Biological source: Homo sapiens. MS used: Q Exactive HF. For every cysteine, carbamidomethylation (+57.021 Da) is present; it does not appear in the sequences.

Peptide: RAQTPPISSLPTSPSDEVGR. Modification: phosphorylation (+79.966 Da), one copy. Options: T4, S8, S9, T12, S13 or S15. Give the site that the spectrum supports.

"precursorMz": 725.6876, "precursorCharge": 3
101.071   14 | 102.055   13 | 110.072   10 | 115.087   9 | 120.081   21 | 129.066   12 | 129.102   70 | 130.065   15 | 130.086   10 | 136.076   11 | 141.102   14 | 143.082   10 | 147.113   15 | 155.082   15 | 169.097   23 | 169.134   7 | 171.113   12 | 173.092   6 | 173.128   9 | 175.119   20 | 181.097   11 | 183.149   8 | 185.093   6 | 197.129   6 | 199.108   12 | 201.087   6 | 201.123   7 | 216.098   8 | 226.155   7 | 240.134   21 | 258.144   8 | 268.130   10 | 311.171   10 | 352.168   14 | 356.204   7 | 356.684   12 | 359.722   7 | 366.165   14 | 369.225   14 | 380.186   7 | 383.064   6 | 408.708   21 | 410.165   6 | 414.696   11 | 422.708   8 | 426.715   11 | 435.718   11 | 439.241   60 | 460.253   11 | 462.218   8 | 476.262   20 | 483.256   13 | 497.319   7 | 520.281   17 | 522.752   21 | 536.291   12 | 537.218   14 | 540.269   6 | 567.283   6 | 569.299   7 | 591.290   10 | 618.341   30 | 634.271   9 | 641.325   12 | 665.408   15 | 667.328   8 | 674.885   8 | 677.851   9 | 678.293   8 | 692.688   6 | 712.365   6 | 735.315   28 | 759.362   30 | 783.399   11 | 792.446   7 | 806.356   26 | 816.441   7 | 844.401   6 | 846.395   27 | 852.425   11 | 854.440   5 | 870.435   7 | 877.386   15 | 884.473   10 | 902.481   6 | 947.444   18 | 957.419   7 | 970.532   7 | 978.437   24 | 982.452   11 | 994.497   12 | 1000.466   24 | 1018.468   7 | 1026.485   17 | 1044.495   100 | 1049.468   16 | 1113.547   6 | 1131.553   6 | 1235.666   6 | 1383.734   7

The modification is placed on T4, which gives RAQT(ph)PPISSLPTSPSDEVGR. The modification must be on T4, not on S8, to fit b6^2+ at 366.165, b4 at 537.218 and b5 at 634.271. What is seen for b6^2+ at 366.165, b4 at 537.218 and b5 at 634.271 fits T4 and does not fit S9. T4, not T12, is consistent with y10^2+ at 522.752, y9 at 947.444 and y10 at 1044.495.

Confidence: 0.99
Peak identities:
1044.495 → y10
439.241 → b4-H3PO4
759.362 → y7
846.395 → y8
1000.466 → b9-H2O
522.752 → y10^2+
175.119 → y1
947.444 → y9
1026.485 → y10-H2O
366.165 → b6^2+
537.218 → b4
101.071 → Q immonium
102.055 → E immonium
536.291 → b5-H3PO4
414.696 → y8-H2O^2+
460.253 → y4
634.271 → b5
422.708 → b7^2+
380.186 → y7^2+
356.204 → b3
1018.468 → b9
844.401 → b7
1113.547 → b10-H2O
1131.553 → b10